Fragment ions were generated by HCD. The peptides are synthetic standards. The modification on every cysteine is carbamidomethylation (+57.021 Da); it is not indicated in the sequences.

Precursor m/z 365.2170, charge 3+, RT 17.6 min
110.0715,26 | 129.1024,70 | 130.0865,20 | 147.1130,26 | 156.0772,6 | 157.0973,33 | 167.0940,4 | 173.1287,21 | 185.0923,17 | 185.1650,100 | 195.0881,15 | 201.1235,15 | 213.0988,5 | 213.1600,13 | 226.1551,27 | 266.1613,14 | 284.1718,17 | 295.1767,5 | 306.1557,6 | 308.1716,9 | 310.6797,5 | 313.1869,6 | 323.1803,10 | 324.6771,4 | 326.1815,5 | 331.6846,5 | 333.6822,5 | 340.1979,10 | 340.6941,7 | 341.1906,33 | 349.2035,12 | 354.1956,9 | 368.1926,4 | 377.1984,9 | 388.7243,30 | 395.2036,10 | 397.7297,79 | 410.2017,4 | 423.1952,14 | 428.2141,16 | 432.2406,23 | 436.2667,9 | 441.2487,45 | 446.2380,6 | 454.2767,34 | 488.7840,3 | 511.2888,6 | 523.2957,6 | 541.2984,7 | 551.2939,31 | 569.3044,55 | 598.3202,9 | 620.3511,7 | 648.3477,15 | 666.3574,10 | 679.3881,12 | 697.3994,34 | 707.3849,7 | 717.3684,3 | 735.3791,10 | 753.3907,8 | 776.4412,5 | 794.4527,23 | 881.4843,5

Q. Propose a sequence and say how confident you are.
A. VISPKDIGHK (0.99)

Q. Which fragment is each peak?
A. 110.0715 [immonium H], 129.1024 [y1-H2O], 130.0865 [y1-NH3], 147.1130 [y1], 157.0973 [internal SP-CO], 167.0940 [internal GH-CO], 173.1287 [internal IS-CO], 185.0923 [internal SP], 185.1650 [a2], 195.0881 [internal GH], 201.1235 [internal IS], 213.1600 [b2], 226.1551 [internal PK], 266.1613 [y2-H2O], 284.1718 [y2], 295.1767 [internal SPK-H2O], 308.1716 [internal IGH], 313.1869 [internal SPK], 323.1803 [y3-H2O], 340.1979 [y6-H2O²⁺], 340.6941 [y6-NH3²⁺], 341.1906 [y3], 349.2035 [y6²⁺], 388.7243 [y7-H2O²⁺], 397.7297 [y7²⁺], 428.2141 [internal SPKD], 432.2406 [y8-H2O²⁺], 436.2667 [y4-H2O], 441.2487 [y8²⁺], 454.2767 [y4], 488.7840 [y9-H2O²⁺], 511.2888 [internal PKDIG], 551.2939 [y5-H2O], 569.3044 [y5], 648.3477 [internal PKDIGH], 679.3881 [y6-H2O], 697.3994 [y6], 776.4412 [y7-H2O], 794.4527 [y7], 881.4843 [y8]

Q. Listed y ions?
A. y1, y2, y3, y4, y5, y6, y7 and y8.

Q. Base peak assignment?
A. m/z 185.1650 is due to a2, that is, the first 2 residues (VI), charge 1+, minus CO.

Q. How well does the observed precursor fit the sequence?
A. The expected m/z is 365.2170, making the error 0.0 ppm.

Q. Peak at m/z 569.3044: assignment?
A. m/z 569.3044 is y5: the last 5 residues (DIGHK), charge 1+.